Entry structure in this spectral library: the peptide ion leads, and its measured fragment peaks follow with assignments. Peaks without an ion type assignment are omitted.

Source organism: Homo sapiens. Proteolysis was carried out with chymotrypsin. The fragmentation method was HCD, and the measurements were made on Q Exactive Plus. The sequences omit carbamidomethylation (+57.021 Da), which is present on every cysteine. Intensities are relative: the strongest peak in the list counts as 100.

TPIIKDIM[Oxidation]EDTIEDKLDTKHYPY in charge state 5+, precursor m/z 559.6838
102.055 <11> [imm E]
104.053 <6> [imm M]
110.072 <17> [imm H]
136.076 <37> [imm Y]
171.113 <28> [a2]
182.081 <16> [y1]
183.149 <33> [int(PI-CO)]
187.144 <8> [int(TI-CO)]
199.108 <20> [b2]
199.180 <19> [int(II-CO)]
211.144 <15> [int(PI)]
215.139 <8> [int(TI)]
227.174 <6> [int(II)]
243.134 <12> [int(IE)]
279.134 <100> [y2]
301.129 <7> [int(HY)]
312.192 <6> [b3]
382.240 <7> [b7-H2O++]
404.703 <45> [y6++]
427.214 <8> [y10+++]
442.198 <12> [y3]
530.271 <8> [int(TKHY)]
539.474 <27> [y22^5]
539.674 <33> [y22^5 isotope]
539.874 <27> [y22^5 2nd isotope]
540.074 <15> [y22^5 3rd isotope]
577.791 <9> [b10-H2O++]
582.807 <10> [y9++]
586.798 <22> [b10++]
637.320 <7> [b11++]
640.321 <14> [y10++]
695.836 <13> [y11-H2O++]
704.842 <29> [y11++]
761.382 <12> [y12++]
790.719 <7> [y19+++]
811.903 <7> [y13++]
828.402 <7> [y20+++]
869.419 <6> [y14++]
923.424 <6> [y7]
Certainty: high

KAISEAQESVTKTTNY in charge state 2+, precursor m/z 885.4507
101.108 <20> [a1]
182.129 <17> [b2-H2O]
200.139 <45> [b2]
216.098 <39> [int(TN)]
230.150 <54> [int(TK)]
279.097 <28> [y2-NH3]
295.212 <41> [b3-H2O]
296.124 <62> [y2]
313.223 <80> [b3]
397.174 <24> [y3]
400.256 <27> [b4]
498.216 <26> [y4]
511.284 <18> [b5-H2O]
529.304 <46> [b5]
600.335 <58> [b6]
609.286 <19> [y5-NH3]
626.314 <62> [y5]
678.363 <31> [b13-H2O++]
687.368 <40> [b13++]
710.336 <24> [y6-NH3]
727.360 <89> [y6]
728.383 <54> [b7]
729.388 <68> [b14-NH3++]
737.888 <44> [b14++]
785.903 <24> [b15-H2O++]
786.399 <40> [b15-NH3++]
794.910 <52> [b15++]
795.411 <85> [b15++ isotope]
826.419 <24> [y7]
857.433 <57> [b8]
876.442 <55> [prec-H2O++]
876.940 <95> [prec-NH3++]
913.465 <46> [y8]
944.463 <36> [b9]
1025.524 <28> [b10-H2O]
1042.507 <39> [y9]
1043.531 <100> [b10]
1126.573 <30> [b11-H2O]
1144.583 <69> [b11]
1153.541 <20> [y10-NH3]
1170.554 <30> [y10]
1241.597 <37> [y11]
1272.684 <41> [b12]
1457.679 <50> [y13]
Certainty: high

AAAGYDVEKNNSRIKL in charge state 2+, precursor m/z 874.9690
214.118 <13> [b3]
260.197 <17> [y2]
271.140 <23> [b4]
292.128 <6> [int(AGY)]
336.118 <10> [int(GYD)]
363.166 <9> [int(AAGY)]
406.208 <25> [a5]
407.155 <23> [int(AGYD)]
434.202 <13> [b5]
529.380 <6> [y4]
531.218 <7> [b6-H2O]
549.228 <30> [b6]
600.857 <17> [y10++]
616.413 <11> [y5]
620.305 <8> [a7]
648.300 <13> [b7]
658.370 <18> [y11++]
688.830 <22> [b13++]
730.458 <18> [y6]
739.901 <19> [y12++]
745.371 <13> [b14++]
759.900 <7> [y13-NH3++]
768.411 <50> [y13++]
777.340 <10> [b8]
794.924 <6> [y14-H2O++]
795.419 <11> [y14-NH3++]
800.904 <8> [b15-NH3++]
803.930 <73> [y14++]
809.419 <100> [b15++]
839.447 <21> [y15++]
844.498 <53> [y7]
865.962 <37> [prec-H2O++]
866.457 <93> [prec-NH3++]
972.593 <58> [y8]
1084.611 <6> [y9-NH3]
1101.636 <67> [y9]
1200.706 <44> [y10]
1298.701 <7> [y11-NH3]
1315.732 <45> [y11]
1376.651 <8> [b13]
1478.797 <9> [y12]
1489.727 <6> [b14]
1535.820 <14> [y13]
1606.850 <5> [y14]
Certainty: high

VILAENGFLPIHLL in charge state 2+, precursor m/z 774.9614
110.072 <15> [imm H]
120.081 <5> [imm F]
157.133 <9> [int(LA-CO)]
185.129 <18> [int(LA)]
185.165 <86> [a2]
201.087 <6> [int(AE)]
213.160 <100> [b2]
223.156 <5> [int(IH-CO)]
227.175 <6> [y2-H2O]
245.186 <4> [y2]
251.150 <18> [int(IH)]
298.212 <6> [int(ILA)]
314.171 <12> [int(LAE)]
319.140 <6> [int(NGF)]
326.243 <35> [b3]
348.203 <25> [int(PIH)]
369.286 <4> [a4]
382.245 <46> [y3]
397.281 <10> [b4]
427.256 <4> [int(ILAE)]
432.223 <3> [int(NGFL)]
461.287 <27> [int(LPIH)]
526.323 <3> [b5]
592.382 <92> [y5]
680.363 <3> [b7-NH3]
697.391 <4> [b7]
705.466 <21> [y6]
852.535 <5> [y7]
909.559 <15> [y8]
1006.574 <3> [y9-NH3]
1023.599 <20> [y9]
1134.633 <6> [y10-H2O]
1152.641 <17> [y10]
1205.671 <5> [y11-H2O]
1206.659 <6> [y11-NH3]
1223.680 <26> [y11]
1319.744 <4> [y12-NH3]
1336.764 <22> [y12]
Certainty: high